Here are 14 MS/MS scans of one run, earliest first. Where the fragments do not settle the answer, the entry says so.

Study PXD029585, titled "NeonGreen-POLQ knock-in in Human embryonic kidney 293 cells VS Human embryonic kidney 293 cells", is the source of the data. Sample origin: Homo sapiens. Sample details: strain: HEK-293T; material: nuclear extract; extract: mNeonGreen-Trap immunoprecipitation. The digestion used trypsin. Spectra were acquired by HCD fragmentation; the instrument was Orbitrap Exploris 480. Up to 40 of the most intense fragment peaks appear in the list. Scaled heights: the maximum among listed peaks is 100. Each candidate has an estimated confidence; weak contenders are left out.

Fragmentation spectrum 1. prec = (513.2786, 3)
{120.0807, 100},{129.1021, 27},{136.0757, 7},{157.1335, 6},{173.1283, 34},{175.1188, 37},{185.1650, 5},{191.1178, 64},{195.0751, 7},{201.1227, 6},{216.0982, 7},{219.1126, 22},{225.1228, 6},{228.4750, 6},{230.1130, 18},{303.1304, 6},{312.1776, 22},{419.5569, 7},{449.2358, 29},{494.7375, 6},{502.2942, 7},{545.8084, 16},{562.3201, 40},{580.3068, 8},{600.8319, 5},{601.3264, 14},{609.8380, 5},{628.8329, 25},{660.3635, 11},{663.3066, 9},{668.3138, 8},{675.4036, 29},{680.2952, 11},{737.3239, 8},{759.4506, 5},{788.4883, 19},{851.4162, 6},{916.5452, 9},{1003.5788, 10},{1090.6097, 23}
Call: AFTQSSQLILHHR (0.99)
Formula: C68H108N22O19
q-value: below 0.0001
Source protein: Zinc finger protein 420 (ZNF420, Q8TAQ5)
Organism: Homo sapiens
What each peak is: 120.0807 is F immonium, 175.1188 is y1, 191.1178 is a2, 216.0982 is internal-QS, 219.1126 is b2, 225.1228 is y3++, 230.1130 is internal-TQ, 303.1304 is internal-QSS, 312.1776 is y2, 449.2358 is y3, 502.2942 is y8++, 545.8084 is y9++, 562.3201 is y4, 600.8319 is y10-H2O++, 601.3264 is y10-NH3++, 609.8380 is y10++, 660.3635 is y11++, 675.4036 is y5, 788.4883 is y6, 916.5452 is y7, 1003.5788 is y8, 1090.6097 is y9

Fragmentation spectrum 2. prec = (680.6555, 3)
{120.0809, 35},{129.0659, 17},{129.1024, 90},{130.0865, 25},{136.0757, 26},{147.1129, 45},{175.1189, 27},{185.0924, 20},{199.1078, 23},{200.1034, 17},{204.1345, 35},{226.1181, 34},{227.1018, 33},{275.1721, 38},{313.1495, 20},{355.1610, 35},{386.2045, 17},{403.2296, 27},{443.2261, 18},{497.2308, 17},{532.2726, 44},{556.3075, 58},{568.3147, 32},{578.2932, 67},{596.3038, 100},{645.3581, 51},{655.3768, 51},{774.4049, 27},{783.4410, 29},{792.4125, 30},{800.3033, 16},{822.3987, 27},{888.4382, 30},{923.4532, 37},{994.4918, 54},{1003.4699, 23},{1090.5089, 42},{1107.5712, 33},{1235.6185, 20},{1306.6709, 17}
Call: SPQPSVPEQSDNELEQAGK (0.99)
Formula: C84H134N24O35
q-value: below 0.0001
Source protein: N-acetyltransferase ESCO1 (ESCO1, Q5FWF5)
Organism: Homo sapiens
What each peak is: 129.0659 is internal-AG, 129.1024 is y1-H2O, 130.0865 is y1-NH3, 147.1129 is y1, 185.0924 is b2, 199.1078 is internal-PE-CO, 200.1034 is internal-QA, 204.1345 is y2, 226.1181 is internal-PQ, 227.1018 is internal-PE, 275.1721 is y3, 313.1495 is b3, 355.1610 is internal-PEQ, 386.2045 is y4-NH3, 403.2296 is y4, 497.2308 is b5, 532.2726 is y5, 578.2932 is b6-H2O, 596.3038 is b6, 645.3581 is y6, 774.4049 is y7, 822.3987 is b8, 888.4382 is y8, 1003.4699 is y9, 1090.5089 is y10
Apparently also in the isolation window: KENALVQM(ox)ADGNQAQLAMSHLNGHK (4+), giving 443.2261 is b4, 556.3075 is b5, 655.3768 is b6, 783.4410 is b7, 792.4125 is y7, 923.4532 is y8, 994.4918 is y9, 1107.5712 is y10, 1306.6709 is y12

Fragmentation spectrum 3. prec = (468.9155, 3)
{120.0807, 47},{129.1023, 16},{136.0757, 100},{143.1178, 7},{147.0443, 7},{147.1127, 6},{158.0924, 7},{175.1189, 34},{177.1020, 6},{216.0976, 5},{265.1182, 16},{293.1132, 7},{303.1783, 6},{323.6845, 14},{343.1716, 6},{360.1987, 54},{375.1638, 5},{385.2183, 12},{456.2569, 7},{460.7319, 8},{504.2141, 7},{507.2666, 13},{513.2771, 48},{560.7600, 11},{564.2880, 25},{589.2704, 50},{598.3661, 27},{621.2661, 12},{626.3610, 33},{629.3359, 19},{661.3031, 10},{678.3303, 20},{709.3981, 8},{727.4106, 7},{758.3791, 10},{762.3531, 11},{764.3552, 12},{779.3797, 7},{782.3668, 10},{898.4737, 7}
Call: RLDAGLTNGFGGAR (0.99)
Formula: C59H97N21O19
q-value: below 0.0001
Source protein: Bromodomain-containing protein 1 (BRD1, O95696)
Organism: Homo sapiens
What each peak is: 120.0807 is F immonium, 158.0924 is y1-NH3, 175.1189 is y1, 216.0976 is internal-TN, 303.1783 is y3, 343.1716 is y4-NH3, 360.1987 is y4, 385.2183 is b3, 456.2569 is b4, 507.2666 is y5, 513.2771 is b5, 564.2880 is y6, 598.3661 is a6, 626.3610 is b6, 661.3031 is y7-NH3, 678.3303 is y7, 709.3981 is b7-H2O, 727.4106 is b7, 762.3531 is y8-NH3, 779.3797 is y8, 898.4737 is b9

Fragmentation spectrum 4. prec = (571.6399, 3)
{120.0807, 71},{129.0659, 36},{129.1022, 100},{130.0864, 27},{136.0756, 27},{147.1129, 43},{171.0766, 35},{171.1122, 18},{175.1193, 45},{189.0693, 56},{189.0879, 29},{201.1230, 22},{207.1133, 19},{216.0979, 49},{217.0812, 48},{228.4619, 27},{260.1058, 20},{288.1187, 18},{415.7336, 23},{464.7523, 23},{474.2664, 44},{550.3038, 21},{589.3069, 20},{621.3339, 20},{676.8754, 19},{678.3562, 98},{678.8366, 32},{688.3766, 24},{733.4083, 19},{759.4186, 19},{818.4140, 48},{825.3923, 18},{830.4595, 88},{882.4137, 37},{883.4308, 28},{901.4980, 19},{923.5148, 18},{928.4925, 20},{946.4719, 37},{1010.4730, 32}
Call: TNLDLGPTAPSLEKEK (0.90)
Formula: C74H125N19O27
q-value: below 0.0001
Source protein: Histone-lysine N-methyltransferase 2A (KMT2A, Q03164)
Organism: Homo sapiens
What each peak is: 129.1022 is y1-H2O, 130.0864 is y1-NH3, 147.1129 is y1, 216.0979 is b2, 415.7336 is y7++, 550.3038 is y10++, 733.4083 is y6, 830.4595 is y7, 901.4980 is y8
Apparently also in the isolation window: MGAGM(ox)GFGLER (2+), giving 175.1193 is y1, 189.0693 is b2, 260.1058 is b3, 474.2664 is y4, 621.3339 is y5, 678.3562 is y6, 825.3923 is y7, 882.4137 is y8, 1010.4730 is y10

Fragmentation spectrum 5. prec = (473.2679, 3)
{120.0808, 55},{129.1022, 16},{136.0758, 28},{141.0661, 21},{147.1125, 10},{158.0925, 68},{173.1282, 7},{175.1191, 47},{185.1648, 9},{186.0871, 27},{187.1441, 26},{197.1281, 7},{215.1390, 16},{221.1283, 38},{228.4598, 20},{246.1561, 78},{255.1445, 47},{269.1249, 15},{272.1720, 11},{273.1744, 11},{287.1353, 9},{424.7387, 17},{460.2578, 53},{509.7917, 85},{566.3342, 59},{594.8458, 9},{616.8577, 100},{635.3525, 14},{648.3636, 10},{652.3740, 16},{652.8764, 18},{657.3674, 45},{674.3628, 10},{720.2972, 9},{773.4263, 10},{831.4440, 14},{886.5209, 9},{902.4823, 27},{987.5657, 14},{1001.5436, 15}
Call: NATLVAGRFIEAR (0.99)
Formula: C62H104N20O18
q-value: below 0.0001
Source protein: ATPase family AAA domain-containing protein 3A (ATAD3A, Q9NVI7)
Organism: Homo sapiens
What each peak is: 120.0808 is F immonium, 158.0925 is a2, 175.1191 is y1, 186.0871 is b2, 187.1441 is internal-TL-CO, 197.1281 is internal-TL-H2O, 215.1390 is internal-TL, 246.1561 is y2, 269.1249 is b3-H2O, 287.1353 is b3, 424.7387 is y7++, 460.2578 is y8++, 509.7917 is y9++, 566.3342 is y10++, 616.8577 is y11++, 635.3525 is y5, 652.3740 is y12++, 652.8764 is y12++ isotope, 831.4440 is y7-NH3, 902.4823 is y8-NH3, 1001.5436 is y9-NH3

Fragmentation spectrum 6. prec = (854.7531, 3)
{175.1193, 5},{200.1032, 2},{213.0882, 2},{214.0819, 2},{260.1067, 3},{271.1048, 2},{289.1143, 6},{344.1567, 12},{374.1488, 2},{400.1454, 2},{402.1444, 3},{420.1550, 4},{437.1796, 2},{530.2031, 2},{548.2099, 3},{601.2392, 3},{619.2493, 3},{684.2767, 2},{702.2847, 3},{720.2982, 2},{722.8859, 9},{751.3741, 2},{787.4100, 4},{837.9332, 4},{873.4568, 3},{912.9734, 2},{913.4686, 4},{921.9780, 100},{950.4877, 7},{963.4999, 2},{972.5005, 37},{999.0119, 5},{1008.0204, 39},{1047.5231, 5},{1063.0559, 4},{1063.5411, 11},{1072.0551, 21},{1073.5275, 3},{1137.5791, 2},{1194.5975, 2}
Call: SSGGMQATPATEGLARPQAPSSSAFR (0.99)
Formula: C106H172N34O38S
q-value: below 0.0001
Source protein: Zinc finger protein 219 (ZNF219, Q9P2Y4)
Organism: Homo sapiens
What each peak is: 175.1193 is y1, 200.1032 is internal-QA, 214.0819 is b3-H2O, 260.1067 is internal-MQ, 271.1048 is b4-H2O, 289.1143 is b4, 374.1488 is internal-GGMQ, 402.1444 is b5-H2O, 420.1550 is b5, 530.2031 is b6-H2O, 548.2099 is b6, 601.2392 is b7-H2O, 619.2493 is b7, 702.2847 is b8-H2O, 720.2982 is b8, 722.8859 is y14++, 751.3741 is y7, 787.4100 is y15++, 837.9332 is y16++, 873.4568 is y17++, 912.9734 is y18-H2O++, 913.4686 is y18-NH3++, 921.9780 is y18++, 963.4999 is y19-H2O++, 972.5005 is y19++, 999.0119 is y20-H2O++, 1008.0204 is y20++, 1047.5231 is y10, 1063.5411 is y21-NH3++, 1072.0551 is y21++, 1137.5791 is y22++, 1194.5975 is y24++

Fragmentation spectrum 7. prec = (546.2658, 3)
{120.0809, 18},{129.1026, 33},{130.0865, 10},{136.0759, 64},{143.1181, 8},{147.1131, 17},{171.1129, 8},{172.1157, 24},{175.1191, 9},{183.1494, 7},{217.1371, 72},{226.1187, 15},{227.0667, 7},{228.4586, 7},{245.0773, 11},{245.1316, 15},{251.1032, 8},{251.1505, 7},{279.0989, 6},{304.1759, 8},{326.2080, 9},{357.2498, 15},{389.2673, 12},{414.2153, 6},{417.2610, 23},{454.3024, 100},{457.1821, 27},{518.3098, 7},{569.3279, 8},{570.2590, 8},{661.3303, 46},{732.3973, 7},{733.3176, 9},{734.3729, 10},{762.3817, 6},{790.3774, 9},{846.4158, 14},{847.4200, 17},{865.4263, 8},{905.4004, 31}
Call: RFIEDEDYDPPIK (0.99)
Formula: C74H109N17O25
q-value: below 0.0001
Source protein: Histone-lysine N-methyltransferase 2A (KMT2A, Q03164)
Organism: Homo sapiens
What each peak is: 120.0809 is F immonium, 129.1026 is y1-H2O, 130.0865 is y1-NH3, 136.0759 is Y immonium, 147.1131 is y1, 227.0667 is internal-ED-H2O, 245.0773 is internal-ED, 251.1032 is internal-DY-CO, 279.0989 is internal-DY, 304.1759 is b2, 357.2498 is y3, 389.2673 is a3, 417.2610 is b3, 454.3024 is y4, 569.3279 is y5, 661.3303 is b5, 732.3973 is y6, 762.3817 is a6, 790.3774 is b6, 847.4200 is y7, 905.4004 is b7

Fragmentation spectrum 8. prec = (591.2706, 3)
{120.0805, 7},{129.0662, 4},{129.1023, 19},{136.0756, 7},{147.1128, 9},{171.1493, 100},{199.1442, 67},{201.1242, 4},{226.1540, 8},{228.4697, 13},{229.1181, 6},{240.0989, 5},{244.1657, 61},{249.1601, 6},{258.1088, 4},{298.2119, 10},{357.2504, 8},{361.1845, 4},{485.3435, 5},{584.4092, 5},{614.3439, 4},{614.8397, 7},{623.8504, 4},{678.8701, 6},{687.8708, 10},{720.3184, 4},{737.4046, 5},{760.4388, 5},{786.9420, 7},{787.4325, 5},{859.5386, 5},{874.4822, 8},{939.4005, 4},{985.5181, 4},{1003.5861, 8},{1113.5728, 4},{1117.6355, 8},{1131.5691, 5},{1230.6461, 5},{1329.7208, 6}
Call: SDEHVLEELETEGER (0.60)
What each peak is: 361.1845 is y3, 720.3184 is y6, 939.4005 is b8
Apparently also in the isolation window: VVVVEQNGSFQVKIPK (3+), giving 147.1128 is y1, 199.1442 is b2, 244.1657 is y2, 298.2119 is b3, 357.2504 is y3, 485.3435 is y4, 584.4092 is y5, 859.5386 is y7, 1117.6355 is y10

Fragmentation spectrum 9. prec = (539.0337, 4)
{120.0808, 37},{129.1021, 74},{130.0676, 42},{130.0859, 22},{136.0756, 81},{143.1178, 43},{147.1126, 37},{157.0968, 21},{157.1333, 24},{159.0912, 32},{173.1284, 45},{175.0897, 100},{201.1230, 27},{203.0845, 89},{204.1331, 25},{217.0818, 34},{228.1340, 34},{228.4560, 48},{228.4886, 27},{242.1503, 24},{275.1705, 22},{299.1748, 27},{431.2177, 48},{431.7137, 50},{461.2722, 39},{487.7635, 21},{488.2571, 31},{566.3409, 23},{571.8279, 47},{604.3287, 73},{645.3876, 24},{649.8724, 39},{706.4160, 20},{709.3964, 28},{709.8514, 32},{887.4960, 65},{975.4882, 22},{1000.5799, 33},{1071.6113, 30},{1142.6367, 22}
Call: QHQTRLDIISEDISELQK (0.60)
What each peak is: 129.1021 is y1-H2O, 130.0859 is y1-NH3, 147.1126 is y1, 275.1705 is y2, 431.2177 is b7-H2O++, 431.7137 is b7-NH3++, 487.7635 is b8-H2O++, 488.2571 is b8-NH3++, 604.3287 is y5, 709.8514 is b12-H2O++, 975.4882 is b8-NH3
Apparently also in the isolation window: MALGVAAINQAIKEGK (3+), giving 203.0845 is b2, 204.1331 is y2, 461.2722 is y4, 887.4960 is y8, 1000.5799 is y9, 1071.6113 is y10

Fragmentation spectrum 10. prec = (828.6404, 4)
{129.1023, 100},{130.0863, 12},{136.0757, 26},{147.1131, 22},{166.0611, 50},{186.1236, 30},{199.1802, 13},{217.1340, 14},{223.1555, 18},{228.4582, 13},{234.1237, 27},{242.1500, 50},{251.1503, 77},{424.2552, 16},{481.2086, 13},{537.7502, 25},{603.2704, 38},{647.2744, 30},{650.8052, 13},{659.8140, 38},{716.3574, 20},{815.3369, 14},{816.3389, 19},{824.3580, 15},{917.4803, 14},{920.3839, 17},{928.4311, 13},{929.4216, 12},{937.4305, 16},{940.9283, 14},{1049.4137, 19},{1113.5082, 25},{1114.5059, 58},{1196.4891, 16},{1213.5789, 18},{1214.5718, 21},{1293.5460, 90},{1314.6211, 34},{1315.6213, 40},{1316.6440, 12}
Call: IHSVDQGAEHMLILSSDGKPFEYDNYSMK (0.90)
Formula: C145H219N37O48S2
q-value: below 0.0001
Source protein: E3 ISG15--protein ligase HERC5 (HERC5, Q9UII4)
Organism: Homo sapiens
What each peak is: 129.1023 is y1-H2O, 130.0863 is y1-NH3, 136.0757 is Y immonium, 147.1131 is y1, 186.1236 is internal-GK, 223.1555 is a2, 251.1503 is b2, 537.7502 is b10++, 603.2704 is b11++, 647.2744 is y10++, 650.8052 is b12-H2O++, 659.8140 is b12++, 716.3574 is b13++, 920.3839 is y7, 937.4305 is b9, 940.9283 is y16++, 1049.4137 is y8, 1196.4891 is y9, 1293.5460 is y10

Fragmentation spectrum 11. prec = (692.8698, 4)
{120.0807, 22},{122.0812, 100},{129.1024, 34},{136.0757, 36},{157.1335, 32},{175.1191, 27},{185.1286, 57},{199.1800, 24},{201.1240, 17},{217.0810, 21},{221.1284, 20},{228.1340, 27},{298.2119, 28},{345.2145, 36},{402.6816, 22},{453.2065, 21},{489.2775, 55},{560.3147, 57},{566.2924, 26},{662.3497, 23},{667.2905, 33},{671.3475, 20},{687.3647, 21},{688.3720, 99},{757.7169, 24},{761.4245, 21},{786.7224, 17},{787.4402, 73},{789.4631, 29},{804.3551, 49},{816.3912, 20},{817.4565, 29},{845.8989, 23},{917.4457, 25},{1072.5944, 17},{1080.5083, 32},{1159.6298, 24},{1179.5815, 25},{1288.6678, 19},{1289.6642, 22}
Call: LAIISPTSQILHTDVVYLHCGQGFR (0.90)
Formula: C125H198N34O35S
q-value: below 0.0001
Source protein: S1 RNA-binding domain-containing protein 1 (SRBD1, Q8N5C6)
Organism: Homo sapiens
What each peak is: 120.0807 is F immonium, 136.0757 is Y immonium, 157.1335 is a2, 175.1191 is y1, 185.1286 is b2, 201.1240 is internal-IS, 217.0810 is internal-TD, 298.2119 is b3, 402.6816 is y7++, 453.2065 is internal-HTDV, 667.2905 is y6, 688.3720 is parent-H2O++++, 757.7169 is y20+++, 786.7224 is y21+++, 804.3551 is y7, 816.3912 is y14++, 917.4457 is y8, 1080.5083 is y9, 1179.5815 is y10, 1288.6678 is b24-H2O++

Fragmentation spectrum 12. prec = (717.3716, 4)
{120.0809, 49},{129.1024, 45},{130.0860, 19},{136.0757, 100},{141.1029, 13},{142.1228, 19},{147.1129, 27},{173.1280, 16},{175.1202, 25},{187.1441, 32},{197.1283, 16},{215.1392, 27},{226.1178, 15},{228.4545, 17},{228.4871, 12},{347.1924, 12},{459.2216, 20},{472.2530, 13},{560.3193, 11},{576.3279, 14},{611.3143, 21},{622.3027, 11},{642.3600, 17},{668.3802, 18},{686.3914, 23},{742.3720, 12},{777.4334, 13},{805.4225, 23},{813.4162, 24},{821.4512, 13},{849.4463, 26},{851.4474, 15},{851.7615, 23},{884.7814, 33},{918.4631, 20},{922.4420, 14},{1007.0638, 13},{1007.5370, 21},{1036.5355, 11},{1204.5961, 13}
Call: LTVDSAIARDLIDFDDRQQIYAAEK (0.90)
Formula: C125H200N34O43
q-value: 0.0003
Source protein: Desmoplakin (DSP, P15924)
Organism: Homo sapiens
What each peak is: 120.0809 is F immonium, 129.1024 is y1-H2O, 130.0860 is y1-NH3, 136.0757 is Y immonium, 147.1129 is y1, 187.1441 is a2, 197.1283 is b2-H2O, 215.1392 is b2, 347.1924 is y3, 611.3143 is y10++, 813.4162 is y21+++, 851.7615 is y22+++, 884.7814 is y23+++, 918.4631 is y24+++, 1204.5961 is y10-NH3

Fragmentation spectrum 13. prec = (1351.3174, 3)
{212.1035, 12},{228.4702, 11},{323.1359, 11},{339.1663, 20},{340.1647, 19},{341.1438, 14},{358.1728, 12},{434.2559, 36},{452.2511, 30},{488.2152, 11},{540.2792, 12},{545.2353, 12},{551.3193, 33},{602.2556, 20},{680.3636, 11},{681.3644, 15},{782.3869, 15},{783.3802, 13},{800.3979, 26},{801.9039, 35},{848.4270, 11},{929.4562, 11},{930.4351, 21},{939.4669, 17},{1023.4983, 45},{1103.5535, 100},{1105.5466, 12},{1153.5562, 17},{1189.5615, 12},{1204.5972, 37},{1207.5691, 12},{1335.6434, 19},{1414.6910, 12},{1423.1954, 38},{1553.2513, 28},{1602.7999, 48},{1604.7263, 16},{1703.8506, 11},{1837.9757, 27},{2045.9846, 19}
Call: QTQFGGLNTPYPGGLNTPYPGGMTPGLMTPGTGELDMRK (0.90)
Formula: C177H275N47O56S3
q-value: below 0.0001
Source protein: Pre-mRNA-processing factor 6 (PRPF6, O94906)
Organism: Homo sapiens
What each peak is: 212.1035 is b2-H2O, 340.1647 is b3-H2O, 341.1438 is b3-NH3, 358.1728 is b3, 434.2559 is y3, 488.2152 is b4-NH3, 540.2792 is internal-PGGLNT, 545.2353 is b5-NH3, 602.2556 is b6-NH3, 801.9039 is y15++, 848.4270 is y7, 929.4562 is b9-H2O, 930.4351 is b9-NH3, 1023.4983 is y20++, 1103.5535 is y10, 1153.5562 is y22++, 1189.5615 is b11-H2O, 1204.5972 is y11, 1207.5691 is b11, 1335.6434 is y12, 1423.1954 is y28++, 1553.2513 is y30++, 1602.7999 is y15, 1703.8506 is y16, 2045.9846 is y20

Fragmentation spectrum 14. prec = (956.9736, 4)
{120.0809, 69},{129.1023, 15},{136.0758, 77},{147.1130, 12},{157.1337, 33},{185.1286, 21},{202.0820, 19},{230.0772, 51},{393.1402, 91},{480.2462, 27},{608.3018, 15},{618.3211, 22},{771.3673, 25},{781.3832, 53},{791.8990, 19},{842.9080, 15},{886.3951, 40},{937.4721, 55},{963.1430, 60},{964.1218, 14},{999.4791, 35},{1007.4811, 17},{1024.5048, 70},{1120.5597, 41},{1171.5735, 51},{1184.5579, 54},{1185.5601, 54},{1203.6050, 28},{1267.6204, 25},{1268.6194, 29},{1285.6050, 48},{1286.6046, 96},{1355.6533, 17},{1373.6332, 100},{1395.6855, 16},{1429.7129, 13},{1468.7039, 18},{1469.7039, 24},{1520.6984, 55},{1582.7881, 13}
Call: FMVQTIFAPPNTSDMEAVWKEAKPDELMDSKLR (0.60)
What each peak is: 120.0809 is F immonium, 963.1430 is y25+++, 1203.6050 is y10, 1395.6855 is y24++